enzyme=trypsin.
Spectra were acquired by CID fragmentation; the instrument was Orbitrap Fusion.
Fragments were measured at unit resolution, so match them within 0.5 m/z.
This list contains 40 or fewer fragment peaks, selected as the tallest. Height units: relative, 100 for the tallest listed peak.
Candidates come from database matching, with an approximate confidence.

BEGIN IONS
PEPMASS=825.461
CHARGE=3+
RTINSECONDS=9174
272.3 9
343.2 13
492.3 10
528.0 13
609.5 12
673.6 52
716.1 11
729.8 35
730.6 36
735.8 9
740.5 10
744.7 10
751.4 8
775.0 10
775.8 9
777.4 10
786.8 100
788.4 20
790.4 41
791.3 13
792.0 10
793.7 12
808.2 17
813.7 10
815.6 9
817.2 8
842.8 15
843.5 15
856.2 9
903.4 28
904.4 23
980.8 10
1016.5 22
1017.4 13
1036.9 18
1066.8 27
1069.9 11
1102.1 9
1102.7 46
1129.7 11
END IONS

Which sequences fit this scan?
(tmt)-RLDDIVLYQLLLC(cam)DTAAPR
Conf.: almost certain, 99%
Other possibilities: none in contention

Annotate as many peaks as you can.
272.3 [y2]; 343.2 [y3]; 528.0 [b7^2]; 609.5 [b8^2]; 673.6 [b9^2]; 729.8 [b10^2]; 786.8 [b11^2]; 790.4 [y7]; 791.3 [y7 13C]; 808.2 [y14-H2O^2]; 817.2 [y14^2]; 843.5 [b12^2]; 903.4 [y8]; 980.8 [b14^2]; 1016.5 [y9]; 1017.4 [y9 13C]; 1066.8 [b16^2]; 1102.1 [b17^2]; 1129.7 [y10]

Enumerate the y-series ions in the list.
y2, y3, y7, y8, y9, y10 and y14.